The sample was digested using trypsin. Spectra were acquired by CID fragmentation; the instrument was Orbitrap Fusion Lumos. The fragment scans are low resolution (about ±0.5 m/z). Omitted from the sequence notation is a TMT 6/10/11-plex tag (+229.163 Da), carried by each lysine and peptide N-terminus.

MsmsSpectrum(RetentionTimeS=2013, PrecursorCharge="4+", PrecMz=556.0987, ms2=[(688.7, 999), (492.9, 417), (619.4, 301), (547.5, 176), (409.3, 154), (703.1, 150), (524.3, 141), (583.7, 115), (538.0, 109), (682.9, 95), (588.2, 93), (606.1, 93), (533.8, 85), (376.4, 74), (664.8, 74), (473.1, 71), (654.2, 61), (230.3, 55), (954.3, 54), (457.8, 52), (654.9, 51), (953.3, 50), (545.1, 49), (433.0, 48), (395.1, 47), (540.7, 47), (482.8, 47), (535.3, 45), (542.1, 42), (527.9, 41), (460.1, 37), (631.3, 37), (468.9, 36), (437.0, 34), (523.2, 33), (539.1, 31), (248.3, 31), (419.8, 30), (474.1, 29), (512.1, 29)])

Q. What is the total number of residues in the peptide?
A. Peptide length = 12 residues.

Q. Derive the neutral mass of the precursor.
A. Neutral mass: 2220.366 Da; formula: (m/z − 1.00728) × 4.

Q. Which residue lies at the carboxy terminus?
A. That is lysine (K).

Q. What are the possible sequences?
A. TEKPPPEPGKPK
Match confidence: very high

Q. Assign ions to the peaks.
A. y_1 (376.4), b_3^2+ (409.3), b_4^2+ (457.8), b_2 (460.1), y_5^2+ (492.9), b_10^3+ (583.7), y_10^3+ (588.2), y_7^2+ (606.1), b_7^2+ (619.4), y_9^2+ (703.1)